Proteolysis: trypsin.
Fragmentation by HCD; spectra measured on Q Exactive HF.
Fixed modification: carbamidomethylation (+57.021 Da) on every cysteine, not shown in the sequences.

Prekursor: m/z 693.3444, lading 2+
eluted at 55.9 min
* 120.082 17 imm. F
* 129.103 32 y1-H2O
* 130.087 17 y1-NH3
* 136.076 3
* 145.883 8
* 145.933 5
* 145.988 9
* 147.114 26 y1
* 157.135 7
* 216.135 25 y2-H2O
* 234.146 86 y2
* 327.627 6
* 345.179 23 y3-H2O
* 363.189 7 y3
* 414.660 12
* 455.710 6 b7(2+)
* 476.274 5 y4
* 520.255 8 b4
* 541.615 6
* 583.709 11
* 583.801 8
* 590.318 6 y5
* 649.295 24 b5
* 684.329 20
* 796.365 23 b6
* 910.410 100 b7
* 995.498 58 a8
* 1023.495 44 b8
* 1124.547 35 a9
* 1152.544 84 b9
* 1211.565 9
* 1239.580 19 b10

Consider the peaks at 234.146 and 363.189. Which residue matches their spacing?
The gap equals 129.043 and corresponds to glutamate (E), which has a residue mass of 129.043.

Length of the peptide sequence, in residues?
11 amino acid residues.

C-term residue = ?
K = lysine.

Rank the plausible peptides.
FTRN[Deamidated]EFNLESK
Confidence: 95%

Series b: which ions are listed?
b4, b5, b6, b7, b8, b9 and b10.

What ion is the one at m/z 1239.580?
It is b10 at m/z 1239.580: the first 10 residues (FTRNEFNLES), charge 1+.